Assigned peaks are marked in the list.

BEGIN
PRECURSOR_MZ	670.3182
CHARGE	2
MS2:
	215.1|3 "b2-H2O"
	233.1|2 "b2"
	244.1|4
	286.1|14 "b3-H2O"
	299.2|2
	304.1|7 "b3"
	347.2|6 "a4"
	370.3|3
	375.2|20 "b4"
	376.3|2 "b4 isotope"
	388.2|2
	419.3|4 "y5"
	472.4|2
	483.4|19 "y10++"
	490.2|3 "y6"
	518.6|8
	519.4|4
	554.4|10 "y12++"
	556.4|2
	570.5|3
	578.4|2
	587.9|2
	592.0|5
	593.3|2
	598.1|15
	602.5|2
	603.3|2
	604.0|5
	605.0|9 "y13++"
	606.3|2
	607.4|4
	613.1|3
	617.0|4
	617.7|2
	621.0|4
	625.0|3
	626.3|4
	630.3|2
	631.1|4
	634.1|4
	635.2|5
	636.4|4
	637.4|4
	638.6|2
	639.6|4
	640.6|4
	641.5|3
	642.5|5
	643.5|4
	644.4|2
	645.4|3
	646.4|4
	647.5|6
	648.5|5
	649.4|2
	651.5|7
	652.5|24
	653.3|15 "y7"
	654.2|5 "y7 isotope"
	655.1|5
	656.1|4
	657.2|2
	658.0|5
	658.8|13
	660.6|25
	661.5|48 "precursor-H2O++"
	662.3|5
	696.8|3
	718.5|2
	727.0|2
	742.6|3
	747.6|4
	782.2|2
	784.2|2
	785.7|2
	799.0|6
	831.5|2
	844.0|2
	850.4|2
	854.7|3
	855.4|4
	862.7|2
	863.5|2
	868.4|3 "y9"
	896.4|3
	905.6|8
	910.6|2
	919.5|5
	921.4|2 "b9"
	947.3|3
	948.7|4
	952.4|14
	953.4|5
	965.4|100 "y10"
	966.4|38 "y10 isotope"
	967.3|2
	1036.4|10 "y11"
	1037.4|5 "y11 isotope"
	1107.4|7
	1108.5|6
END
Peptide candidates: {"MTAAPSQYAGGGTK": "99%"}
Chemical formula: C56H90N16O20S | Theoretical neutral mass: 1338.6238 Da | Intensity explained: 48% | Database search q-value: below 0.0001 | Residues the ladder does not order: S6-Q7, G10-K14

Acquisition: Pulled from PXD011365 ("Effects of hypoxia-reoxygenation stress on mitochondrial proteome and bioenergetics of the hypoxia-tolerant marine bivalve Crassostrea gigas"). The sample derives from Magallana gigas. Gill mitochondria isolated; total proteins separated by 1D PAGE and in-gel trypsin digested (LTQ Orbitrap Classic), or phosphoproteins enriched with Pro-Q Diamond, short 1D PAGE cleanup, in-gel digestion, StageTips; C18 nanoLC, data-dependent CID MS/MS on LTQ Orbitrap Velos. The sample: material: gill mitochondria; extract: phosphoprotein-enriched mitochondrial proteins. The sample was digested using trypsin. Fragment tolerance: 0.5 m/z.